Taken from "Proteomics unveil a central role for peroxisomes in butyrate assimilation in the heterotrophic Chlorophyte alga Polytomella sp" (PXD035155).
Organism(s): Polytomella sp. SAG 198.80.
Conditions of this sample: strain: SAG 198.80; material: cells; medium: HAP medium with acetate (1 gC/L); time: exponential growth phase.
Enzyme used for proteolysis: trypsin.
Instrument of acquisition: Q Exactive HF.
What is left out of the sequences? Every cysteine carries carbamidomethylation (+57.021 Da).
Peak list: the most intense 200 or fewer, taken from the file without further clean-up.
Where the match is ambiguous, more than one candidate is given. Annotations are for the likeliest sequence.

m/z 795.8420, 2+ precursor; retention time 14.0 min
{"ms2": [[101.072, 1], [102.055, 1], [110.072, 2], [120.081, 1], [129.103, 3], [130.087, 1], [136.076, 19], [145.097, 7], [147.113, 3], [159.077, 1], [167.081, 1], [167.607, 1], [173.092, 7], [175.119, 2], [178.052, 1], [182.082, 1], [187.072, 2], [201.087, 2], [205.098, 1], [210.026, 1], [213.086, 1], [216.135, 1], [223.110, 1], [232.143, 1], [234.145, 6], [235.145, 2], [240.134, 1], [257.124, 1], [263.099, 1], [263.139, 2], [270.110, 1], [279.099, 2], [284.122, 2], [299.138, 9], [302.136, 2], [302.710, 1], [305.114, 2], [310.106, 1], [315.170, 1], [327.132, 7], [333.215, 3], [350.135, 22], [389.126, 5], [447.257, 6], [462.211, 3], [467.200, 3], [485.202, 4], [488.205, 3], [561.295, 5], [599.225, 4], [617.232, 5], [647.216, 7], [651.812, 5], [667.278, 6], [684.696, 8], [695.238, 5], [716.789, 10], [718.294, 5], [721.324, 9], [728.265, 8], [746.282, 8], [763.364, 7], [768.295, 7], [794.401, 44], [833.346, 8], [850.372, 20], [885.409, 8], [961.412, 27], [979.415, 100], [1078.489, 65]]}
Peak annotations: y1 147.113 | y2 234.145 | y3 333.215 | y4 447.257 | y5 561.295 | y6 721.324 | y7 850.372 | y8 979.415 | y9 1078.489 | b2 187.072 | b3 350.135 | y1-H2O 129.103 | y1-NH3 130.087 | y2-H2O 216.135 | y7-NH3 833.346 | y8-H2O 961.412 | a2 159.077 | int. YV-CO 235.145 | int. YV 263.139 | int. DY 279.099 | int. YY-CO 299.138 | int. YY 327.132 | int. CNN 389.126 | imm. E 102.055 | imm. Y 136.076
Top hit: ADYYVEECNNVSK
Confidence in the match: confident, 99%
Mods: only the fixed ones
Molecular formula: C67H99N17O26S
Mass error: +1.7 ppm
Cleavages seen: 11 of 12
From protein: Mitochondrial outer membrane transport complex Sam37/metaxin N-terminal domain-containing protein (PPAR00522_LOCUS10786, A0A7S0YDQ1)
Residues: 32-44
Observed mass: 1589.669 Da
Residues whose order the peaks leave open: A1-D2